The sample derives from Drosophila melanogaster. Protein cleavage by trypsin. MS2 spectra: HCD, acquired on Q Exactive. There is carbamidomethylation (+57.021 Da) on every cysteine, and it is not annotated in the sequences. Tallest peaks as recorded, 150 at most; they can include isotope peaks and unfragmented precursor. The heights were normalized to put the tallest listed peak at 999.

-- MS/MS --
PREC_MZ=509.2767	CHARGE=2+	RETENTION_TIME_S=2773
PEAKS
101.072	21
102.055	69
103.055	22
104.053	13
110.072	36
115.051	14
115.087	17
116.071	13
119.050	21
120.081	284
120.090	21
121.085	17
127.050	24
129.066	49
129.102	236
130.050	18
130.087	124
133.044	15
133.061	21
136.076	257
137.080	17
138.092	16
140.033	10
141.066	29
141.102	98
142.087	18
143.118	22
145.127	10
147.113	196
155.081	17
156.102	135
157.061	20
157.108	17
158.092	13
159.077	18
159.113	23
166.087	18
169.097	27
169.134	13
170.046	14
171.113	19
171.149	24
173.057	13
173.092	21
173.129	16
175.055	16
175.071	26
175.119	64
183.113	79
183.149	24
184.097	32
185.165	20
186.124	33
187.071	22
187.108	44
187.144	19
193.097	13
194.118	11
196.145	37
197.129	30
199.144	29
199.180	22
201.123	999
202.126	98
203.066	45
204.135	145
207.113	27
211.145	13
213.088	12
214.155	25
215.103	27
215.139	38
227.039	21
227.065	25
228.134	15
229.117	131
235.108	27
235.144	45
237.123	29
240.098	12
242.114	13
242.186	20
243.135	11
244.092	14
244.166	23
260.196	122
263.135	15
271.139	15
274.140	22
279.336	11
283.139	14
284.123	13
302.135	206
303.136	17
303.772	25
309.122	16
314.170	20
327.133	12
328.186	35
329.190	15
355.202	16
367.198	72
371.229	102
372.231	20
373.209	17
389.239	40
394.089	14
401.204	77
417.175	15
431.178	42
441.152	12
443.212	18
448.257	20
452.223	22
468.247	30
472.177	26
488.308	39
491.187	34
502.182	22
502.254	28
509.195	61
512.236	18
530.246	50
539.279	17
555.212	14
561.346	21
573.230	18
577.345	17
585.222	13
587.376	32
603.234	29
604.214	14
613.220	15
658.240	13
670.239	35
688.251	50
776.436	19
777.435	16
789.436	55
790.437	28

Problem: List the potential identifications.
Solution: DISDVVEIK (prob. 0.99)

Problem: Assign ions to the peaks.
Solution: 147.113 is y1; 260.196 is y2; 389.239 is y3; 488.308 is y4; 587.376 is y5; 789.436 is y7; 229.117 is b2; 431.178 is b4; 530.246 is b5; 129.102 is y1-H2O; 130.087 is y1-NH3; 242.186 is y2-H2O; 371.229 is y3-H2O; 512.236 is b5-H2O; 201.123 is a2; 502.254 is a5; 284.123 is int(SDV-H2O); 302.135 is int(SDV); 314.170 is int(DVV); 328.186 is int(VVE); 401.204 is int(SDVV); 443.212 is int(DVVE); 102.055 is E immonium; 202.126 is a2 M+1; 303.136 is int(SDV) M+1; 329.190 is int(VVE) M+1; 372.231 is y3-H2O M+1; 790.437 is y7 M+1

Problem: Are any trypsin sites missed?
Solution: There are none.

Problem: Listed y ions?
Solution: y1, y2, y3, y4, y5 and y7.